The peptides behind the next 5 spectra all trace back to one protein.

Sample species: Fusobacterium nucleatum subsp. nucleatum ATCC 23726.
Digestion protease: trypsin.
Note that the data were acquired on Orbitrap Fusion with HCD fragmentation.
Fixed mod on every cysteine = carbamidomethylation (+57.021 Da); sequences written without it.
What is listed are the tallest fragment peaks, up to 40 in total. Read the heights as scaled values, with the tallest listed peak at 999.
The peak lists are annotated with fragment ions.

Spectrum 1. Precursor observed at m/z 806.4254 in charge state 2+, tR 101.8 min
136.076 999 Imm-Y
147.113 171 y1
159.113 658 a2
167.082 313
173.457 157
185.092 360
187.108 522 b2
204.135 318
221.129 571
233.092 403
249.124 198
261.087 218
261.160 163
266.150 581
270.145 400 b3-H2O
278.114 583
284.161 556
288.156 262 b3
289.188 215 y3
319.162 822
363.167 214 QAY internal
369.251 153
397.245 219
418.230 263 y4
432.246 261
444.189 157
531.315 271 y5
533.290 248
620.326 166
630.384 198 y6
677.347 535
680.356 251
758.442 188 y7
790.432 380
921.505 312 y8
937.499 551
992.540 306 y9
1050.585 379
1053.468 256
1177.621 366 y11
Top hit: SVTFGQAYQVLEAAK
P(correct): 0.99
Other possibilities: nothing close

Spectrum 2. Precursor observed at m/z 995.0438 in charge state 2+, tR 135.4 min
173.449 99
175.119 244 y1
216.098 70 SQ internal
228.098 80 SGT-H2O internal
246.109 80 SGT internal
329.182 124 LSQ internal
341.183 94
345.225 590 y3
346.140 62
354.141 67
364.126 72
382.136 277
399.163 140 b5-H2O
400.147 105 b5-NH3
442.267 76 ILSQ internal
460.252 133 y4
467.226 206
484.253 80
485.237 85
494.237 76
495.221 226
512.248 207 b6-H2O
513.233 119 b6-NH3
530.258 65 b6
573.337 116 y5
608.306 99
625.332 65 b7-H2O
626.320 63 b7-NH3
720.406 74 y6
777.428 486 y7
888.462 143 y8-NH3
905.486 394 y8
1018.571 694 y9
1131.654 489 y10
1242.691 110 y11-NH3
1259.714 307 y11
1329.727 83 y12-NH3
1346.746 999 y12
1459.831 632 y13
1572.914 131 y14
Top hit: GNSGTILSQIIQGFLDAVR
P(correct): 0.99
Other possibilities: nothing close

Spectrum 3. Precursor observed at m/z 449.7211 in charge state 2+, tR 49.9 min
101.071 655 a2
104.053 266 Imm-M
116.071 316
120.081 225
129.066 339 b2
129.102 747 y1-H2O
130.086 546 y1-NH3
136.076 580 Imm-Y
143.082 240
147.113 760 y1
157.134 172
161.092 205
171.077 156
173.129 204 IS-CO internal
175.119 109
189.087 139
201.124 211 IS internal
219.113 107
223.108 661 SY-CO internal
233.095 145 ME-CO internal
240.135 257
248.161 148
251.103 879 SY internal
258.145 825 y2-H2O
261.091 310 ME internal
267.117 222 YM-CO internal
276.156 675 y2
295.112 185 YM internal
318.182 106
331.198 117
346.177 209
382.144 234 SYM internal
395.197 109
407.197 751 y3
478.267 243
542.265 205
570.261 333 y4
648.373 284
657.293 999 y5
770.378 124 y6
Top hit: GAISYMEK
P(correct): 0.99
Other possibilities: nothing close

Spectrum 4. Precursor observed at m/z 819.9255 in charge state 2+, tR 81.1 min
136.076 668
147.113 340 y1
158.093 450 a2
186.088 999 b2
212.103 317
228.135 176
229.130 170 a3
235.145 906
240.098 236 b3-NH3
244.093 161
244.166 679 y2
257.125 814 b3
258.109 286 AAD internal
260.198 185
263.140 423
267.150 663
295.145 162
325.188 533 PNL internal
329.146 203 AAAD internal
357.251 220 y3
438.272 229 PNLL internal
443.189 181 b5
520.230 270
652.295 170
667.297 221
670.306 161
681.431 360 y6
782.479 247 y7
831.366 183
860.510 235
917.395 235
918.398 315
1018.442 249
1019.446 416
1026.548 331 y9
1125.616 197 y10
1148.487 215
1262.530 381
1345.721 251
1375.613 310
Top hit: NAAADAVEDTPNLLPK
P(correct): 0.90
Other possibilities: nothing close
Apparently also in the isolation window: YVLNETSYFGAGCR, charge 2, m/z 818.88; its peaks: b2 at 263.140 | y5 at 520.230 | y6 at 667.297 | y8 at 917.395 | y9 at 1018.442

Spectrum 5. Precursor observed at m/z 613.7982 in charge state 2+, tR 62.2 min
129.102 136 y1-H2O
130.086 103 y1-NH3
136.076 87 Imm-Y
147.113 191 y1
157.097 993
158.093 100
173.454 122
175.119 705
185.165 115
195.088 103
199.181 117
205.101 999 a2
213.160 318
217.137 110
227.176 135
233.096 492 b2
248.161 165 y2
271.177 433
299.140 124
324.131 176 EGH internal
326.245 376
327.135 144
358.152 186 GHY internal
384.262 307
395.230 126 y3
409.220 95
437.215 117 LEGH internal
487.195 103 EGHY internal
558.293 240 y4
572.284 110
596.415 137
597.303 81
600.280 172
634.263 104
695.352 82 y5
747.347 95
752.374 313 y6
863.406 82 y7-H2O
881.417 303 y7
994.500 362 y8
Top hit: TMLEGHYFTK
P(correct): 0.99
Other possibilities: nothing close

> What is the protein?
DAK2 domain fusion protein YloV (degV, D5REZ9).

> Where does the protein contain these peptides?
GNSGTILSQIIQGFLDAVR (85-103), NAAADAVEDTPNLLPK (166-181), TMLEGHYFTK (431-440), SVTFGQAYQVLEAAK (681-695), GAISYMEK (770-777).

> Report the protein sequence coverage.
68 out of 845 residues (8%).